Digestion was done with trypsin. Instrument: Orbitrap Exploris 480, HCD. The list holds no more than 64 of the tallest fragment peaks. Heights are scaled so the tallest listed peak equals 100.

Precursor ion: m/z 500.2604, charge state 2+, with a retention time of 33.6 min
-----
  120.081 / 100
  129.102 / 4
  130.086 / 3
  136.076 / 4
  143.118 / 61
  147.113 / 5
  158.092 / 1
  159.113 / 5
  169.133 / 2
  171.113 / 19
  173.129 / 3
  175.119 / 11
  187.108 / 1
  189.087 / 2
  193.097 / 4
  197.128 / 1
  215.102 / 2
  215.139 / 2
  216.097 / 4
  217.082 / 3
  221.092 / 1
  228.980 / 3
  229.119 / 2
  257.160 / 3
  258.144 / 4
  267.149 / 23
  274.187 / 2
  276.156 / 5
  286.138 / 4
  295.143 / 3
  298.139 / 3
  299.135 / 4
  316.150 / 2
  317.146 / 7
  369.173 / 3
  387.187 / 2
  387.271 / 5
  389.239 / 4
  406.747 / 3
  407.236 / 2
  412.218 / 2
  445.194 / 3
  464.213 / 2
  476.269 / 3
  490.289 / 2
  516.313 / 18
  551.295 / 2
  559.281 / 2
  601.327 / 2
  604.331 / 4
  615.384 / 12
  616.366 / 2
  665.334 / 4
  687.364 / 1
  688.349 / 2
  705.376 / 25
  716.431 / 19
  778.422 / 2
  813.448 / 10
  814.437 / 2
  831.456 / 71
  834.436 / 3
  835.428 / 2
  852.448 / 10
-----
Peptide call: FFTNTIEK
ID confidence: secure, 99%
Other candidates: -
Modifications: none | Mass error: -1.0 ppm | Cleavages seen: 7 of 7 | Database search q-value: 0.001 | Order taken from the database: none
Marked peaks: 120.08 (imm. F), 129.10 (y1-H2O), 130.09 (y1-NH3), 147.11 (y1), 258.14 (y2-H2O), 267.15 (a2), 276.16 (y2), 295.14 (b2), 299.14 (TNT-H2O internal), 317.15 (TNT internal), 389.24 (y3), 464.21 (FTNT internal), 490.29 (y4), 604.33 (y5), 687.36 (y6-H2O), 688.35 (y6-NH3), 705.38 (y6), 834.44 (y7-H2O), 835.43 (y7-NH3), 852.45 (y7)